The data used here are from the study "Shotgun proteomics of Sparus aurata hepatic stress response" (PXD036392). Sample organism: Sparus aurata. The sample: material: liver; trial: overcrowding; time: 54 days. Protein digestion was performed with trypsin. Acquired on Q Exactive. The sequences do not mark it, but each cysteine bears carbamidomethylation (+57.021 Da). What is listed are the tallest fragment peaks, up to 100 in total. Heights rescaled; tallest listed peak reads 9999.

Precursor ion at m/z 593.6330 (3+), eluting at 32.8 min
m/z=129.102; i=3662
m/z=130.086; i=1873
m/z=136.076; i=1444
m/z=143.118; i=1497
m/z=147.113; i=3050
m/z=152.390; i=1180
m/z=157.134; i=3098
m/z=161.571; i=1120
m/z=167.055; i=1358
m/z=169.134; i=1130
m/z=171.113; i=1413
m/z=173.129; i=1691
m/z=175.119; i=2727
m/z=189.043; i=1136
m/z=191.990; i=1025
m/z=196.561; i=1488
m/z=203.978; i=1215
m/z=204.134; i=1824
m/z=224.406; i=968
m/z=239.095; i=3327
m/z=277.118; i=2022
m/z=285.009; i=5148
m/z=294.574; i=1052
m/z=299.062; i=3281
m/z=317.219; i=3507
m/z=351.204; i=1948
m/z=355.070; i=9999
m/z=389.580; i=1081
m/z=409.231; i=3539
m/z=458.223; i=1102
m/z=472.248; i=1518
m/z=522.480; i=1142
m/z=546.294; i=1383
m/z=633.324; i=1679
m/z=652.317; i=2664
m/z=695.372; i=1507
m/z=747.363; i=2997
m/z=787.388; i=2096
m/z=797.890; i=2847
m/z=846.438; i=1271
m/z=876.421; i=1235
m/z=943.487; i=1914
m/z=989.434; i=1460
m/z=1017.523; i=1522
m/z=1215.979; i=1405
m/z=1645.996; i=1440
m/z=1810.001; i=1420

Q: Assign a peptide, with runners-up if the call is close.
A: {"WATHGVPSPVNSHPHR": 0.99}

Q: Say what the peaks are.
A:
175.119,y1
409.231,y3
546.294,y4
633.324,y5
747.363,y6
846.438,y7
943.487,y8
472.248,y8²⁺
652.317,b6
458.223,b9-H2O²⁺

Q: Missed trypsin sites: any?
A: None present.

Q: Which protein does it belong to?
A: glutamine--fructose-6-phosphate transaminase (isomerizing) (GFPT1, A0A671UHW3), residues 96 to 111.